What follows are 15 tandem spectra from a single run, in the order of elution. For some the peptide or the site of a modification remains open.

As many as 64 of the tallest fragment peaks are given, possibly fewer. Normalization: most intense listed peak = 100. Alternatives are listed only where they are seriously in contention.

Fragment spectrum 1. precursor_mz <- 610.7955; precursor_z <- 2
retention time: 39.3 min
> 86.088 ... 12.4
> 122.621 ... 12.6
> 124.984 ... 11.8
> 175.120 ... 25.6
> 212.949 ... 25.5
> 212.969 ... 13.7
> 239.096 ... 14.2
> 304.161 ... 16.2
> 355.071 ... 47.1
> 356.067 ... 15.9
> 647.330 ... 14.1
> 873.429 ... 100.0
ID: VTM[+15.9949]PELTEER
Certainty: very likely
Runners-up: none found
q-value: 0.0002
Observed mass: 1219.576 Da
Peak annotations: 873.429 [y7], 175.120 [y1], 304.161 [y2], 647.330 [y5]

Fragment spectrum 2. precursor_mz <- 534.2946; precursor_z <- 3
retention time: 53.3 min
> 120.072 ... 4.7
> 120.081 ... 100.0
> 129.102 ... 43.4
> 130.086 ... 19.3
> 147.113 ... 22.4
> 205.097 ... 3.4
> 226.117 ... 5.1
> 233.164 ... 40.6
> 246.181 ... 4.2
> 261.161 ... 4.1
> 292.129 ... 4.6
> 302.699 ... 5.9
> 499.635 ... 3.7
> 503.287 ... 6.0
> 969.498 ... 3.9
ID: LFGSVKTDHIADAVK
Certainty: very likely
Runners-up: none found
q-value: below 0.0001
Observed mass: 1599.862 Da
Peak annotations: 120.081 [immonium F], 129.102 [y1-H2O], 233.164 [a2], 147.113 [y1], 130.086 [y1-NH3], 503.287 [y5], 292.129 [int FGS], 246.181 [y2], 261.161 [b2], 969.498 [y9], 205.097 [int FG]

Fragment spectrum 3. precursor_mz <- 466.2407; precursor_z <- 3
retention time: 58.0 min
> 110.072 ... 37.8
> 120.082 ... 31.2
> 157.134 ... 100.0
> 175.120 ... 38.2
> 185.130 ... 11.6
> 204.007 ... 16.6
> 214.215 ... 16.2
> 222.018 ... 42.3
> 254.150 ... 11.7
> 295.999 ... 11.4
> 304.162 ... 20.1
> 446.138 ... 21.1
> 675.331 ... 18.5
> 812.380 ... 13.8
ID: AIGTIEHELEER
Certainty: very likely
Runners-up: none found
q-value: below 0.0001
Observed mass: 1395.700 Da
Peak annotations: 157.134 [a2], 175.120 [y1], 110.072 [immonium H], 304.162 [y2], 675.331 [y5], 812.380 [y6], 185.130 [b2]

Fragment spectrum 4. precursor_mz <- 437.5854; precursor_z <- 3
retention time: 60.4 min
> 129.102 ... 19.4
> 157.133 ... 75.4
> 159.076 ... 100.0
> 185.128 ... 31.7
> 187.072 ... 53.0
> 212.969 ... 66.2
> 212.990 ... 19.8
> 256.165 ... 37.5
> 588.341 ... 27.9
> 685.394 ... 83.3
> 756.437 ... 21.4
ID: DALAALAPADRVK
Certainty: very likely
Runners-up: none found
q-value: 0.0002
Observed mass: 1309.734 Da
Peak annotations: 159.076 [a2], 685.394 [y6], 157.133 [int AL-CO], 187.072 [b2], 256.165 [int ALA], 185.128 [int AL], 588.341 [y5], 756.437 [y7], 129.102 [y1-H2O]

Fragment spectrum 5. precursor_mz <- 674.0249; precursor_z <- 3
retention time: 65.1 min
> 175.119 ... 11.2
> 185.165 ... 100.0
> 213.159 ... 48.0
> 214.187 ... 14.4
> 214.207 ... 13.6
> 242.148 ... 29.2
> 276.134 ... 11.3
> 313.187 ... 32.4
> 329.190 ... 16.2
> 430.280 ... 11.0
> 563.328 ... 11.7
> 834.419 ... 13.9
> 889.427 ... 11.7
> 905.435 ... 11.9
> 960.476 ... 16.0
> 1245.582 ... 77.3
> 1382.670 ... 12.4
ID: VLAAVAIHPNEAPEYAAAGR
Certainty: very likely
Runners-up: none found
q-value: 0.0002
Observed mass: 2019.053 Da
Peak annotations: 185.165 [a2], 1245.582 [y12], 213.159 [b2], 313.187 [int AAVA], 242.148 [int AAV], 834.419 [y8], 1382.670 [y13], 905.435 [y9], 175.119 [y1]

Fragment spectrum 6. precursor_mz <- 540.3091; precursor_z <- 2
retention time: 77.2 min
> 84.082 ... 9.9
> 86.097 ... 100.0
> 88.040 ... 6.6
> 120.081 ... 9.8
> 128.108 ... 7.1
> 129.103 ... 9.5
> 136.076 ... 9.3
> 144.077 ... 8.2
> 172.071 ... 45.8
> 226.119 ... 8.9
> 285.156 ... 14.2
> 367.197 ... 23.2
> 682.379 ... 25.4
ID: NGLLTTLGYK
Certainty: very likely
Runners-up: none found
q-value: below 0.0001
Observed mass: 1078.604 Da
Peak annotations: 86.097 [immonium L/I], 172.071 [b2], 682.379 [y6], 367.197 [y3], 285.156 [b3], 84.082 [immonium K-NH3], 129.103 [y1-H2O], 136.076 [immonium Y], 144.077 [a2]

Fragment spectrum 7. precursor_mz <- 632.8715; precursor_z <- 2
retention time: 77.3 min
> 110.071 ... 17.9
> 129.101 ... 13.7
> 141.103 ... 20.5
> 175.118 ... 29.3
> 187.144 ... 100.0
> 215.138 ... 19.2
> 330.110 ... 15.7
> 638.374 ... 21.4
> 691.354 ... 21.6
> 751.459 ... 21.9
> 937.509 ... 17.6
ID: TLLGEIGLGHVR
Certainty: very likely
Runners-up: none found
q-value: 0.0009
Observed mass: 1263.728 Da
Peak annotations: 187.144 [a2], 175.118 [y1], 751.459 [y7], 638.374 [y6], 215.138 [b2], 110.071 [immonium H], 937.509 [y9]

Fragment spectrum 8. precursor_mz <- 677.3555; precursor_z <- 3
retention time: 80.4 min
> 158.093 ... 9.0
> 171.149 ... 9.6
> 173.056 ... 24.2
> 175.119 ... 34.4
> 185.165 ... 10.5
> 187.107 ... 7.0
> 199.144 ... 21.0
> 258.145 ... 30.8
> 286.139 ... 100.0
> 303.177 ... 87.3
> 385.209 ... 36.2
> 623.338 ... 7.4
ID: DGLVVVSDDRTLQLTDAGR
Certainty: very likely
Runners-up: none found
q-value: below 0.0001
Observed mass: 2029.045 Da
Peak annotations: 286.139 [b3], 303.177 [y3], 385.209 [b4], 175.119 [y1], 258.145 [a3], 173.056 [b2], 199.144 [int VV], 171.149 [int VV-CO], 158.093 [y1-NH3], 623.338 [y11++], 187.107 [int VS]

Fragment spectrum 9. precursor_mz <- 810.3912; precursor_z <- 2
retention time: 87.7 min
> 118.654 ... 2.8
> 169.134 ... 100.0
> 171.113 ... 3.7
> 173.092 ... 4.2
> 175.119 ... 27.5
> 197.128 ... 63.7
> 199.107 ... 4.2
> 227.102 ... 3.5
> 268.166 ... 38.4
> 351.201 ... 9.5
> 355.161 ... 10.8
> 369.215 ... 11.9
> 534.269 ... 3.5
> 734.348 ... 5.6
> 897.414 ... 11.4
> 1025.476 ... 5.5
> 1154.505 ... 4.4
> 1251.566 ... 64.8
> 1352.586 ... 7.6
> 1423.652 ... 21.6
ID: PVATPEQYAEMLDR
Certainty: near certain
Runners-up: none found
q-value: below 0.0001
Observed mass: 1618.768 Da
Peak annotations: 169.134 [a2], 1251.566 [y10], 197.128 [b2], 268.166 [b3], 175.119 [y1], 1423.652 [y12], 369.215 [b4], 897.414 [y7], 355.161 [int PEQ], 351.201 [b4-H2O], 734.348 [y6], 1025.476 [y8], 1154.505 [y9], 173.092 [int AT], 199.107 [int TP], 171.113 [int VA], 227.102 [int PE], 534.269 [y4]

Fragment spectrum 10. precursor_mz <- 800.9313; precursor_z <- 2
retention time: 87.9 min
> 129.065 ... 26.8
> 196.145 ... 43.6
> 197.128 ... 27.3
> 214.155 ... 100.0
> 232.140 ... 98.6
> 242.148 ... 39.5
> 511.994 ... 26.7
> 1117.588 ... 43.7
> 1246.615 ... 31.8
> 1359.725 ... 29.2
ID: QIIESLDTAIVADGR
Certainty: very likely
Runners-up: none found
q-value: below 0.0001
Observed mass: 1599.848 Da
Peak annotations: 214.155 [a2], 232.140 [y2], 1117.588 [y11], 242.148 [b2], 1246.615 [y12], 1359.725 [y13]

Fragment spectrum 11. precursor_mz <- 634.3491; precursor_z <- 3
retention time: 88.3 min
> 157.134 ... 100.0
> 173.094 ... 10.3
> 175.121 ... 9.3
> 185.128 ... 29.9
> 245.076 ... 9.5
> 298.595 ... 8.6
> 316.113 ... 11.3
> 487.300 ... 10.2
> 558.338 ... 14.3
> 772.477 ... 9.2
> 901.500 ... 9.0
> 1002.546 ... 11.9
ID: AIAEDVATKTETLAAQLR
Certainty: very likely
Runners-up: none found
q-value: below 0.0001
Observed mass: 1900.025 Da
Peak annotations: 157.134 [a2], 185.128 [b2], 558.338 [y5], 1002.546 [y9], 316.113 [int AED], 173.094 [int AT], 487.300 [y4], 245.076 [int ED], 175.121 [y1], 772.477 [y7], 901.500 [y8]

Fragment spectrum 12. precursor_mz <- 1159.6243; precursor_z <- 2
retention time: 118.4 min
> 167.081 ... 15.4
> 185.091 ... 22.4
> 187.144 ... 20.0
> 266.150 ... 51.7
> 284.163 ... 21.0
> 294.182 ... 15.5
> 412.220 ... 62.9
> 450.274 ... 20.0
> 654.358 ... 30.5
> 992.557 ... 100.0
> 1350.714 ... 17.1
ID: TIPSVQLNDGTSIPQLGFGVFK
Certainty: toss-up
Runners-up: none found
Observed mass: 2317.234 Da
Peak annotations: 992.557 [y9], 412.220 [int PSVQ], 266.150 [int PSV-H2O], 654.358 [y6], 185.091 [int PS], 284.163 [int PSV], 450.274 [y4], 187.144 [a2], 294.182 [y2], 167.081 [int PS-H2O]

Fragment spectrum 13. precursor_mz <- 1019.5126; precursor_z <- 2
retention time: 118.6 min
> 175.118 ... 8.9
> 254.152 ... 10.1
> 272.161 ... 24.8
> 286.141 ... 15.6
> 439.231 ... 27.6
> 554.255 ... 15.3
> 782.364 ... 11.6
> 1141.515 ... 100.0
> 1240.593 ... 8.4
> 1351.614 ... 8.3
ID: VATLGDLQVPFDIDDYTR
Certainty: very likely
Runners-up: none found
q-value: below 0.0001
Observed mass: 2037.011 Da
Peak annotations: 1141.515 [y9], 439.231 [y3], 272.161 [b3], 286.141 [int LGD], 554.255 [y4], 782.364 [y6], 254.152 [b3-H2O], 175.118 [y1], 1240.593 [y10], 1351.614 [y11-NH3]

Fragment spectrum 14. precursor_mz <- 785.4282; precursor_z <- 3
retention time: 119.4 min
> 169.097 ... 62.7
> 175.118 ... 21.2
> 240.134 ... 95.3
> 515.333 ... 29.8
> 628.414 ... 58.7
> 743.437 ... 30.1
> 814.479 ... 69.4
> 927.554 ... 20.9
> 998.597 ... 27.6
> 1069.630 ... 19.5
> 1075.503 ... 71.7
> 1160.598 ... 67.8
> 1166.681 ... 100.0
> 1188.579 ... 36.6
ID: TESVRDAATSGIPAALADLGALVR
Certainty: very likely
Runners-up: none found
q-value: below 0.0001
Observed mass: 2353.263 Da
Peak annotations: 1166.681 [y12], 240.134 [int PAA], 1075.503 [b11], 814.479 [y8], 169.097 [int PA], 628.414 [y6], 1188.579 [b12], 743.437 [y7], 515.333 [y5], 998.597 [y10], 175.118 [y1], 927.554 [y9], 1069.630 [y11]

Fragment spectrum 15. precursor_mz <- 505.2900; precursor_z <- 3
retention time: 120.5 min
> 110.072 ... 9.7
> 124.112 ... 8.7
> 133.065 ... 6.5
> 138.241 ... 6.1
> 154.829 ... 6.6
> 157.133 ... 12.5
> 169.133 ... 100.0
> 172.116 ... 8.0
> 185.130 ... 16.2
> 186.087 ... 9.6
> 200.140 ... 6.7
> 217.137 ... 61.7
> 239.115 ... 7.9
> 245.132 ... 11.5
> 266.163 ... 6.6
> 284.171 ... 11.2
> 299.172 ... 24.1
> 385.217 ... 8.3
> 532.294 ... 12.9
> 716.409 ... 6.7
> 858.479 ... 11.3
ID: LMLANLAAALFTHK
Certainty: very likely
Runners-up: none found
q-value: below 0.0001
Observed mass: 1512.848 Da
Peak annotations: 217.137 [a2], 299.172 [int LAN], 532.294 [y4], 245.132 [b2], 858.479 [y8], 284.171 [y2], 110.072 [immonium H], 385.217 [y3], 716.409 [y6]

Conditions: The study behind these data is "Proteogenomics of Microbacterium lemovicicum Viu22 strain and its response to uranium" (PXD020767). The sample derives from Microbacterium sp. LEw-1055. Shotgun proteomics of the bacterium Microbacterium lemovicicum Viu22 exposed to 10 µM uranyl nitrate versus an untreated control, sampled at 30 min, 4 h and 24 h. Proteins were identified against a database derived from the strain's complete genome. Recorded for this sample: strain: Viu22. Protein cleavage by trypsin. The instrument was Q Exactive HF.